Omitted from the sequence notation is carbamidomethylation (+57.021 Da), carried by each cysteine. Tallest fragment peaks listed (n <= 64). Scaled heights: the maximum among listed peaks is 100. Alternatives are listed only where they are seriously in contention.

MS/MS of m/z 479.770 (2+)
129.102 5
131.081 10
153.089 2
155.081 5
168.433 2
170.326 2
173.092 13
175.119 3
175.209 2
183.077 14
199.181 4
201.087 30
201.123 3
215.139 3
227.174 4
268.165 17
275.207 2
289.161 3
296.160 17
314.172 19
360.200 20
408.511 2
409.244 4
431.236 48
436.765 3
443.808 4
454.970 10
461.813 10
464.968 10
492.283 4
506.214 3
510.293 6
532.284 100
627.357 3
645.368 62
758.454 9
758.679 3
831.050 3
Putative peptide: Q(deam)AILTAANR
Assignment confidence: almost certain, 99%
Modifications: deamidation on Q1
Cleavages seen: 7 of 8
Protein: Transcription factor Sp4 (SP4, Q02446)
Location: 205-213
Species: Homo sapiens
Fragment assignments: 173.092 a2, 175.119 y1, 183.077 b2-H2O, 199.181 IL-CO internal, 201.087 b2, 215.139 LT internal, 227.174 IL internal, 289.161 y2, 296.160 b3-H2O, 314.172 b3, 360.200 y3, 409.244 b4-H2O, 431.236 y4, 510.293 b5-H2O, 532.284 y5, 627.357 y6-H2O, 645.368 y6, 758.454 y7

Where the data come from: Sample organism: Homo sapiens. Fragmented using HCD.